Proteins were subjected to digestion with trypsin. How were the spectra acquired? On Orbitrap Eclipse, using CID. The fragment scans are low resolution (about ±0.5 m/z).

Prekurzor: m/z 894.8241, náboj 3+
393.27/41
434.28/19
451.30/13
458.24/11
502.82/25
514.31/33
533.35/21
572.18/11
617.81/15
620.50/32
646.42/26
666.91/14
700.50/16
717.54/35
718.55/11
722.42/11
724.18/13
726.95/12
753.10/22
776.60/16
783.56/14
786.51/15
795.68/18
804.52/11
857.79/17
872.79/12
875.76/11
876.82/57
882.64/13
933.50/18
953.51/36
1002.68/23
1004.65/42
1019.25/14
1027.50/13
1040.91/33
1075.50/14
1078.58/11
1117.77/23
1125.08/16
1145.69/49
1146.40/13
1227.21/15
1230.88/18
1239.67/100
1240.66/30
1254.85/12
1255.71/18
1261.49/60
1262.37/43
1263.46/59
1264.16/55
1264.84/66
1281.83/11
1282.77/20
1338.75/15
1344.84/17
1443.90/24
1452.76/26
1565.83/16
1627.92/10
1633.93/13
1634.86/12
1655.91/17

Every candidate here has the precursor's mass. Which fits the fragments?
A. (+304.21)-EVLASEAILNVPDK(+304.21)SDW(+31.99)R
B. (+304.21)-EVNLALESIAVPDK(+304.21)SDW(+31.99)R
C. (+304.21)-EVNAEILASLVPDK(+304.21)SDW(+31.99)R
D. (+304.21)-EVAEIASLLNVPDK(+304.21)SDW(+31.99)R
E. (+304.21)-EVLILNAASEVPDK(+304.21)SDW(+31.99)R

Which one? A, (+304.21)-EVLASEAILNVPDK(+304.21)SDW(+31.99)R.

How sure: 90%
Fragment annotation:
y2: 393.27
b1: 434.28
y5^2: 514.31
b2: 533.35
y7^2: 620.50
b3: 646.42
b4: 717.54
b4 M+1: 718.55
b11^2: 722.42
y9^2: 726.95
y10^2: 783.56
b5-H2O: 786.51
b5: 804.52
y12^2: 875.76
b6: 933.50
b7: 1004.65
y15^2: 1019.25
y5: 1027.50
y16^2: 1075.50
b8: 1117.77
y17^2: 1125.08
b16^2: 1145.69
b9: 1230.88
y7: 1239.67
y7 M+1: 1240.66
b17^2: 1254.85
y8: 1338.75
b10: 1344.84
b11: 1443.90
y9: 1452.76
y10: 1565.83
b13: 1655.91